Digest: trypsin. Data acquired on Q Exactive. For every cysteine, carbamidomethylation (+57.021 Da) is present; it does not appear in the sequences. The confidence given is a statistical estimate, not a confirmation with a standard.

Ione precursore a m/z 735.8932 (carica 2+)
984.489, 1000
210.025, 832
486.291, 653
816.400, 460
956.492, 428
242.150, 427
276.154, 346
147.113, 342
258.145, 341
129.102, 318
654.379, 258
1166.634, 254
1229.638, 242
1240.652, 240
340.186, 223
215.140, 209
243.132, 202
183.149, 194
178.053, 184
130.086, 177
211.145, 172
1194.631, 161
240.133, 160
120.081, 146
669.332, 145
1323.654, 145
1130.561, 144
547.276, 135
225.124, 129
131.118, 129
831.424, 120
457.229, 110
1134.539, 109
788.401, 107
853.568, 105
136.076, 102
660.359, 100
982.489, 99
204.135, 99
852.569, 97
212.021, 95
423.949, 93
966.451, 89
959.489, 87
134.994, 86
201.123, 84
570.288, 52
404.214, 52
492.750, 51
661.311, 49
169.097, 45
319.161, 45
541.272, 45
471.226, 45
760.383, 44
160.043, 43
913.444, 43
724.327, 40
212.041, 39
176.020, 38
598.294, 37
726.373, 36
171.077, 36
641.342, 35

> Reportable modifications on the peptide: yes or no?
Nope.

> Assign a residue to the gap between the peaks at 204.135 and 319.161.
The peaks are 115.026 apart, matching aspartate (D) with residue mass 115.027.

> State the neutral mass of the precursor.
1469.772 Da = 2 × (m/z − 1.00728).

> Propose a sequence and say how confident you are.
  IQVNDQIIEVDGK: 99%

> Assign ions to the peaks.
242.15 → b2
147.11 → y1
129.10 → y1-H2O
1229.64 → y11
130.09 → y1-NH3
1130.56 → y10
547.28 → y5
225.12 → b2-NH3
660.36 → y6
204.14 → y2
570.29 → b5
319.16 → y3
Probable co-eluting peptide: LEAELGSHEPAIQAVQEAGEK, 3+, precursor 736.04. Ions: b2 243.13, y2 276.15, y4 404.21, y6 661.31, y7 760.38, y8 831.42, b9 966.45, b11 1134.54, y12 1240.65